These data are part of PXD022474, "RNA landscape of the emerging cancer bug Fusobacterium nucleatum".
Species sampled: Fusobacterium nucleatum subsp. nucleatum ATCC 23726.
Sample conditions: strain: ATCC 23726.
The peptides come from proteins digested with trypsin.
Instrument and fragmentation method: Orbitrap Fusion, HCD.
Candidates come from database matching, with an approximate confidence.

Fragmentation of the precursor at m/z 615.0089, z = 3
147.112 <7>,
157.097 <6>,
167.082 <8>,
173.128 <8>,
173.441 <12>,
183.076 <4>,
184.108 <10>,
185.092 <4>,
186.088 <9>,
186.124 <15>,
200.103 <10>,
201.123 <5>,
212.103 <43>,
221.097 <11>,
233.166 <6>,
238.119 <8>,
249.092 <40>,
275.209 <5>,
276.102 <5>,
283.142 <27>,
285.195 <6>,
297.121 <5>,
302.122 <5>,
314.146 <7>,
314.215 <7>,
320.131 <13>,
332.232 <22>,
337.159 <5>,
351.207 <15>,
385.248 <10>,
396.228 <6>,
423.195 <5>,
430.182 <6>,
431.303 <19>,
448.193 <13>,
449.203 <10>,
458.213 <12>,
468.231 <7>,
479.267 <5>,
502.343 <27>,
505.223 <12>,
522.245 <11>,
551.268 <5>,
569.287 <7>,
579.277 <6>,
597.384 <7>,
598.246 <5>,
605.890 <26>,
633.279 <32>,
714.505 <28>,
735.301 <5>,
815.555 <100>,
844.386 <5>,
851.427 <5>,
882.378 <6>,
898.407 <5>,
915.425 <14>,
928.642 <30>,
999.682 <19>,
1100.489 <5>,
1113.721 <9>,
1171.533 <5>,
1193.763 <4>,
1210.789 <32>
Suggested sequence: M[Oxidation]TAQGQPNAITVLAVGKK 99%
Modifications: oxidation on M1
Mass error: +0.8 ppm
Share of listed intensity explained: 64%
Bond coverage: 15 of 17
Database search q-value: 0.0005
Source protein: Fructose-1,6-bisphosphatase (glpX, D5RCD7)
Protein positions: 102-119
Organism: Fusobacterium nucleatum
Order not shown by the fragments: M1-T2, V12-L13
Fragment matches: {"y1": 147.11, "a2": 221.10, "b2": 249.09, "y2": 275.21, "internal GQP": 283.14, "internal VGK": 285.20, "b3-H2O": 302.12, "b3": 320.13, "y3": 332.23, "internal AITV": 385.25, "internal PNAI": 396.23, "b4-H2O": 430.18, "y4": 431.30, "b4": 448.19, "y5": 502.34, "b5": 505.22, "y12-NH3²⁺": 597.38, "y12²⁺": 605.89, "b6": 633.28, "y7": 714.51, "y8": 815.56, "b8": 844.39, "b9": 915.43, "y9": 928.64, "y10": 999.68, "y11": 1113.72, "y12-NH3": 1193.76, "y12": 1210.79}